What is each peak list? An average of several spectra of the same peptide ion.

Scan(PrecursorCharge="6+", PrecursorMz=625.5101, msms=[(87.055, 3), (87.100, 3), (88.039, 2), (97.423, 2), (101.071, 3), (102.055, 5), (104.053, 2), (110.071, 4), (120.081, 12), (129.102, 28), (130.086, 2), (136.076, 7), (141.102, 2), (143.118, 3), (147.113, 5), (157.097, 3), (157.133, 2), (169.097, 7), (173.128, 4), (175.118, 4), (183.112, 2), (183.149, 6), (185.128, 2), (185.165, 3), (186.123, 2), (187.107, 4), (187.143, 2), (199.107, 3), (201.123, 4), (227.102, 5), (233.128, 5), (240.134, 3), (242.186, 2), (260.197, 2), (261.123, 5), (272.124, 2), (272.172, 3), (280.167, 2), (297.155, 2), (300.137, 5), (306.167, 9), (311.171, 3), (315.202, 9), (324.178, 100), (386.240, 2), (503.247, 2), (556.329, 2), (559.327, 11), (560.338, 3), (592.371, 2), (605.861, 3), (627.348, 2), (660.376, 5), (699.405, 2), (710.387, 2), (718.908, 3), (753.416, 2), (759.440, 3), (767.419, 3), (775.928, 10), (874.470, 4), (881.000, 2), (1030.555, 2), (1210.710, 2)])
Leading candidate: KITLQN(deam)GKLNVPENPIIPYIEGDGIGVDVTPAMLK 0.85
PTMs: deamidation on N6
Calculated mass: 3747.0168 Da
Backbone bonds with an ion: 14 of 34
Residues the ladder does not order: K1-I2, T3-N6, G7-N10, P12-E13, P15-I16, I17-I25, G26-V27, P31-M33
Peak identities: 129.102 is y1-H2O, 559.327 is y5, 775.928 is b14++, 136.076 is immonium Y, 102.055 is immonium E, 660.376 is y6, 300.137 is internal-PAM, 147.113 is y1, 874.470 is y8, 718.908 is b13++, 311.171 is internal-NVP, 605.861 is b11++, 767.419 is b14-NH3++, 560.338 is y5 iso1, 87.055 is immonium N, 101.071 is immonium Q, 759.440 is y7, 104.053 is immonium M, 710.387 is b13-NH3++, 1210.710 is b11, 242.186 is b2, 260.197 is y2, 130.086 is y1-NH3, 280.167 is y5++, 503.247 is internal-PYIE, 272.124 is internal-GVD, 556.329 is b10++, 881.000 is b16++, 1030.555 is y10, 699.405 is b6, 88.039 is immonium D

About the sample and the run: The sample was obtained from Escherichia coli. The fragments were produced by HCD.